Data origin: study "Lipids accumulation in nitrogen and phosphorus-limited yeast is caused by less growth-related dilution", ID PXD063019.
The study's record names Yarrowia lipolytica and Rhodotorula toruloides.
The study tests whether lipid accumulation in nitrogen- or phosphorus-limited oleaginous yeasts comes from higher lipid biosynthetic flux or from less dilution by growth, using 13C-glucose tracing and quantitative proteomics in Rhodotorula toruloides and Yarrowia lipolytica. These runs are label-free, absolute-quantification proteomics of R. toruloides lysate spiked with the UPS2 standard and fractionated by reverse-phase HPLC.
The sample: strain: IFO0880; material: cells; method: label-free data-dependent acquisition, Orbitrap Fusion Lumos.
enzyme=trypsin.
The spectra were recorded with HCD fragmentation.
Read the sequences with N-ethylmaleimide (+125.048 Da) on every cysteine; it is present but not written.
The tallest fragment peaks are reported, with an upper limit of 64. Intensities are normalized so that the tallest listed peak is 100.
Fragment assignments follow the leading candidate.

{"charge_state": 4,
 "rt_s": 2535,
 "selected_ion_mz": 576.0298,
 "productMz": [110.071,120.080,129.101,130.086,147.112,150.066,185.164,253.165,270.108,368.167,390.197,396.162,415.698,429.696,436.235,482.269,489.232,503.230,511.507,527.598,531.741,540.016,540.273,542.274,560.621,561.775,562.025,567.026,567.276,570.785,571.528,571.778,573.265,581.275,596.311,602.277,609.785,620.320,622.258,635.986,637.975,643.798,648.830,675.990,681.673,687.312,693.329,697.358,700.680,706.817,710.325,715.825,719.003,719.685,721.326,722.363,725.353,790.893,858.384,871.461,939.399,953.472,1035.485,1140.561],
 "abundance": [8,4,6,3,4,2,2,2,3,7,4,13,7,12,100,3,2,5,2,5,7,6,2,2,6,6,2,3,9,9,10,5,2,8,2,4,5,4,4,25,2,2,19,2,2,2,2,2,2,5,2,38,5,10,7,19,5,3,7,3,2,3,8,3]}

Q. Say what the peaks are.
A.
ion	m/z
y(7)++	436.235
b(15)++	715.825
y(17)+++	635.986
y(13)++	722.363
y(12)++	648.830
b(5)	396.162
b(9)++	429.696
y(20)+++	719.685
parent-H2O++++	571.528
y(10)++	570.785
b(17)+++	567.276
b(12)++	581.275
Imm-H	110.071
a(5)	368.167
b(11)++	531.741
b(8)	721.326
b(9)	858.384
y(10)-H2O++	561.775
y(15)+++	560.621
y(20)++++	540.016
y(1)-H2O	129.101
b(21)+++	719.003
b(13)++	609.785
y(14)+++	527.598
b(10)++	503.230
b(15)-H2O++	706.817
parent-NH3++++	571.778
y(1)	147.112
b(7)	622.258
y(3)	390.197
Imm-F	120.080
y(5)	602.277
y(11)++	620.320
y(14)++	790.893
y(17)++	953.472
y(1)-NH3	130.086
y(7)	871.461
y(10)	1140.561
int. GPD	270.108
int. PDIR	482.269
b(20)+++	675.990
b(19)+++	637.975
a(8)	693.329
y(18)+++	681.673
y(9)++	542.274
y(19)+++	700.680

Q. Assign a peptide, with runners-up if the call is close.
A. GSGGHPEVHFGVGPDIRPDNEK
Match probability: 99%
Alternatives: none found